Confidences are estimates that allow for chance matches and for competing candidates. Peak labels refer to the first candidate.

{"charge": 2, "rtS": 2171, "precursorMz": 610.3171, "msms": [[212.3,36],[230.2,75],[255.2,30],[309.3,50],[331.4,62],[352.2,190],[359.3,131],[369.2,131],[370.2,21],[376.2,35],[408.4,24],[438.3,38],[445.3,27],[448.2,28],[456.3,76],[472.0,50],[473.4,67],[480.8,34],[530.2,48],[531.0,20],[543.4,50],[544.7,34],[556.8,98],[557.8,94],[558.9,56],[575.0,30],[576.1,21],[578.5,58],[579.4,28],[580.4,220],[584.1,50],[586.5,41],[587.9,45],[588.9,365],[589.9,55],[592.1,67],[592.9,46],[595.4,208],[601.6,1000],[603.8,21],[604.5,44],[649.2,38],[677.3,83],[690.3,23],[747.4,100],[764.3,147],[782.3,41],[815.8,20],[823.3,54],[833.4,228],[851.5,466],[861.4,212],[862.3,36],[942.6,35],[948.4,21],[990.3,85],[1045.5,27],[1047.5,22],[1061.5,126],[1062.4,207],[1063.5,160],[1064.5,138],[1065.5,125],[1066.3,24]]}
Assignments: 369.2: y3 +PPR, 543.4: y5 +SS, 690.3: y6 +F, 747.4: y7 +G, 861.4: y8 +N, 359.3: b1 +[TMT6plex]-E, 473.4: b2 +N, 530.2: b3 +G, 677.3: b4 +F, 764.3: b5 +S, 851.5: b6 +S, 948.4: b7 +P, 1045.5: b8 +P, 255.2: y2-NH3, 352.2: y3-NH3, 438.3: y4-H2O, 833.4: b6-H2O, 331.4: a1, 445.3: a2, 601.6: parent-H2O^2, 370.2: y3 iso1, 862.3: y8 iso1
Candidate: [TMT6plex]-ENGFSSPPR [99%]
Modifications: a TMT 6/10/11-plex tag on the N-terminus
Error: +0.0 ppm
Cleavages seen: 8 of 8
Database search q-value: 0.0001
Neutral mass: 1218.620 Da
Stretches of unproven order: none

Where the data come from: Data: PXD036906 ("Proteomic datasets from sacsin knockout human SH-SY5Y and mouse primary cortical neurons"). Organism(s): Mus musculus. Enzyme: trypsin. Fragmentation method: CID. Fragment tolerance: 0.5 m/z.